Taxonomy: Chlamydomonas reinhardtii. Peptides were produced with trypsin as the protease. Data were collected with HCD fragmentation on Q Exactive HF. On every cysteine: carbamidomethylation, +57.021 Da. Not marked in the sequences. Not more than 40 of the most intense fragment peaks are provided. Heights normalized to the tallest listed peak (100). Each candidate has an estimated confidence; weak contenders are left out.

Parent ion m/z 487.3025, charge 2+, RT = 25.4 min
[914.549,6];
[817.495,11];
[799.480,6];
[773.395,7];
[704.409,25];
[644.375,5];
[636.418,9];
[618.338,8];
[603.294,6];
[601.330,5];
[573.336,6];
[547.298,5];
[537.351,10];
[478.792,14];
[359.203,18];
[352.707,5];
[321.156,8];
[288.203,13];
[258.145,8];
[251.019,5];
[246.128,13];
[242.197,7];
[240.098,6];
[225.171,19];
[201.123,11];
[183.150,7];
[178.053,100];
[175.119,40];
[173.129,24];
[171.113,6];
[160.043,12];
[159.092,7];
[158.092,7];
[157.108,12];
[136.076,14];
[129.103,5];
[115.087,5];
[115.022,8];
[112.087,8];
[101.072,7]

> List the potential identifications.
RIPAVVYR
Est. probability: 0.99
Not ruled out: -

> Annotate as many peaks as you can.
y1 175.119
y6 704.409
y6^2 352.707
y7 817.495
b5 537.351
b6 636.418
b7 799.480
y1-H2O 157.108
y1-NH3 158.092
y2-NH3 321.156
a2 242.197
parent-NH3^2 478.792
Imm-R-NH3 112.087
Imm-Y 136.076

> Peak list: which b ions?
b5, b6 and b7.

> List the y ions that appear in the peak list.
y1, y6 and y7.